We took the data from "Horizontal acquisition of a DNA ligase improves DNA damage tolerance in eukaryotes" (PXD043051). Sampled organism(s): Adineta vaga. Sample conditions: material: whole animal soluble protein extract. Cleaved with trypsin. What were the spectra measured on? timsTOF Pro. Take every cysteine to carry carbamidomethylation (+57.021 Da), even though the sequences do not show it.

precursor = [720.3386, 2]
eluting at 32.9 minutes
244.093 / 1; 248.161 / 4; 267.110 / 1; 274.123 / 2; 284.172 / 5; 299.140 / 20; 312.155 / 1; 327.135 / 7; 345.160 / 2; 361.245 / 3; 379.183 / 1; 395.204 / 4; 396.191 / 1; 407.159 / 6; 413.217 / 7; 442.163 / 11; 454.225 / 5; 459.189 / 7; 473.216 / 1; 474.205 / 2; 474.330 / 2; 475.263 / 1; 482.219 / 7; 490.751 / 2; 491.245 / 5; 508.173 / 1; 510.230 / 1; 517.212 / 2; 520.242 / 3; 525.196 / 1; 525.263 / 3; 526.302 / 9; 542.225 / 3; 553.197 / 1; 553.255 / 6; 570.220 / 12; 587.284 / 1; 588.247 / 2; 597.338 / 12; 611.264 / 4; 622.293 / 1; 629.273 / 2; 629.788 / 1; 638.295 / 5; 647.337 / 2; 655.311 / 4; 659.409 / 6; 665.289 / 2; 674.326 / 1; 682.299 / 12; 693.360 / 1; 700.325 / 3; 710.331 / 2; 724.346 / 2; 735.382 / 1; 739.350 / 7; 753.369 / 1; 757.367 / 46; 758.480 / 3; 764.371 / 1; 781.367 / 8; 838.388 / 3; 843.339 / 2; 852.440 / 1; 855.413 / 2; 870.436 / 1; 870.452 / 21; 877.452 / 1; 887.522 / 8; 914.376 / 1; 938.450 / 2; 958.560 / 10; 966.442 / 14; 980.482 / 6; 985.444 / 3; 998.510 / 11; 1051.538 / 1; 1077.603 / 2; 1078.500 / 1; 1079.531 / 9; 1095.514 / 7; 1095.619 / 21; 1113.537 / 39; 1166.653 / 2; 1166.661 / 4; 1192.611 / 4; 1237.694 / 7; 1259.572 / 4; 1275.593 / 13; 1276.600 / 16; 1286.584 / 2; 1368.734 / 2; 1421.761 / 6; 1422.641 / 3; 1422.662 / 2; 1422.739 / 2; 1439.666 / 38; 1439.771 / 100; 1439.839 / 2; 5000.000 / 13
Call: YYDQICAIEHK
How sure: 65%
Alternative assignments: YYDQLCAIEHK (confidence 35%)
Peak assignments, taking the likeliest candidate:
284.17 → y2
299.14 → a2
327.14 → b2
345.16 → int(ICA)
379.18 → y6 2+
395.20 → y3-H2O
396.19 → y3-NH3
407.16 → int(YDQ)
413.22 → y3
442.16 → b3
473.22 → int(QICA)
474.21 → int(CAIE)
490.75 → y8-H2O 2+
491.25 → y8-NH3 2+
517.21 → int(DQIC)
520.24 → int(YDQI)
526.30 → y4
542.23 → a4
553.20 → b4-NH3
570.22 → b4
597.34 → y5
665.29 → b5-H2O
739.35 → y6-H2O
757.37 → y6
843.34 → b6
852.44 → y7-H2O
870.45 → y7
914.38 → b7
998.51 → y8
1113.54 → y9
1259.57 → y10-NH3
1276.60 → y10
1439.67 → precursor